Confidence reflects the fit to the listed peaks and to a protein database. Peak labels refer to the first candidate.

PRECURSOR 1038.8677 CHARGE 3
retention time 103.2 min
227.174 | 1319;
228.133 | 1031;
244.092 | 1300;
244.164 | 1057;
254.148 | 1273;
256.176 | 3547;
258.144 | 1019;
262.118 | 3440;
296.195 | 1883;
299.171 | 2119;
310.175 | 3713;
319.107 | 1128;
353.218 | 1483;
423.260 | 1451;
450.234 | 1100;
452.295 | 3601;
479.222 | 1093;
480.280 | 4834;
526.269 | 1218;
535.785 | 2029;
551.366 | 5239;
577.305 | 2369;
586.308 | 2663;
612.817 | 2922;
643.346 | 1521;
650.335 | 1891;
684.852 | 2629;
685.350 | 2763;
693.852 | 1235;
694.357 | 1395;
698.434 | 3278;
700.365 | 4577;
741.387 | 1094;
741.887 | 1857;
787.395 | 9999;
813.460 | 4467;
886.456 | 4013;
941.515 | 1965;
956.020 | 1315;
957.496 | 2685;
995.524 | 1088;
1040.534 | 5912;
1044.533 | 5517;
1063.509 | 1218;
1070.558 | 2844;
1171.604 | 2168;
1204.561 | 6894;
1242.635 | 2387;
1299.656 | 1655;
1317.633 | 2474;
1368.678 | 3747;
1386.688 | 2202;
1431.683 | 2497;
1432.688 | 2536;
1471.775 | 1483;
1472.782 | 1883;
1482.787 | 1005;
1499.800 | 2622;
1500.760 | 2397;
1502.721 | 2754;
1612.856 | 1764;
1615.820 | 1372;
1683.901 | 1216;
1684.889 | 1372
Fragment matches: y7 = 787.395; y11 = 1204.561; y10 = 1044.533; b5 = 551.366; y4 = 480.280; y6 = 700.365; b7 = 813.460; y8 = 886.456; b13-H2O = 1368.678; y2 = 310.175; b4 = 452.295; b2 = 256.176; b6 = 698.434; b11-H2O++ = 612.817; b9 = 1070.558; b13-H2O++ M+1 = 685.350; y14 = 1502.721; y9 = 957.496; b10++ = 586.308; b13-H2O++ = 684.852; b14 = 1499.800; y13 M+1 = 1432.688; y13 = 1431.683; y12 = 1317.633; b11 = 1242.635; b10-H2O++ = 577.305; b13 = 1386.688; b10 = 1171.604; LAN internal = 299.171; b9++ = 535.785; b8 = 941.515; b12++ = 650.335; VPV internal = 296.195; a14 M+1 = 1472.782; b14-NH3++ = 741.887; b15 = 1612.856; b12 = 1299.656; y5 = 643.346; a14 = 1471.775; y3 = 423.260; b13++ M+1 = 694.357; y15 = 1615.820; LL internal = 227.174; b18++ = 956.020; DQ internal = 244.092; b13++ = 693.852; b16 = 1683.901; C(cam)SA internal = 319.107; b14-H2O++ = 741.387; NL internal = 228.133; GSL internal = 258.144
Putative IDs:
#1 RVPVVFDQETAGSLLANLC(cam)SAVSGYGLYK, probability 0.99
Modified residues: carbamidomethylation on C19
Chemical formula: C139H220N36O43S
Error: -1.4 ppm
Bonds covered: 25 of 28
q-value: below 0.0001
Taxon: Nitrospira moscoviensis
Precursor neutral mass: 3113.581 Da
Residues the ladder does not order: R1-V2, P3-V4, Y28-K29

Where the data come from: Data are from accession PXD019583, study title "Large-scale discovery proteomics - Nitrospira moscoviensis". The specimen is from Nitrospira moscoviensis. Sample details: run type: fraction series; strain: M-1; genome: NZ_CP011801.1; material: cells; medium: NOB mineral salts medium with nitrite; setting: membrane bioreactor, steady state; extract: soluble protein fraction, high pH reversed-phase fractionated; fraction: high pH fraction 8. Digested with trypsin. Data were collected on Q Exactive.